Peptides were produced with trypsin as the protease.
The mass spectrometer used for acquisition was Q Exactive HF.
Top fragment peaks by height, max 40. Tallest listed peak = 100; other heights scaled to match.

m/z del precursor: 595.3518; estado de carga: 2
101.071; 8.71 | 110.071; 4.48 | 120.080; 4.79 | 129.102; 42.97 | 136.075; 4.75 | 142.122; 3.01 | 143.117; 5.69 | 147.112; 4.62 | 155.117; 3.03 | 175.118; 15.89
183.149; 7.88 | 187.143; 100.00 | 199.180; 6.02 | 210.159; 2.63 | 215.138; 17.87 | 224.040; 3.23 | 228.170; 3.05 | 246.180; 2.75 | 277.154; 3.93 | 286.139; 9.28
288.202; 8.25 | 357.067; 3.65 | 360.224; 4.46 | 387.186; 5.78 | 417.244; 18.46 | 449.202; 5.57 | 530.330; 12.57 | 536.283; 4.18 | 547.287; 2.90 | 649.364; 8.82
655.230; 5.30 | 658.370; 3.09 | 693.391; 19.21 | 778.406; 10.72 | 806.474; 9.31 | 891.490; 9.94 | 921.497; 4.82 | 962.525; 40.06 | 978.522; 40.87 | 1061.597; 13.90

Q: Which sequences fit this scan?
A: KVALELFVDR
Posterior probability: 99%

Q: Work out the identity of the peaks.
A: 175.118 y1 | 536.283 y4 | 649.364 y5 | 778.406 y6 | 891.490 y7 | 962.525 y8 | 1061.597 y9 | 228.170 b2 | 210.159 b2-H2O | 360.224 internal LFV | 120.080 imm(F)

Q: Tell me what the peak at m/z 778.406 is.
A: You are looking at y6 at m/z 778.406, which corresponds to the last 6 residues (ELFVDR), charge 1+.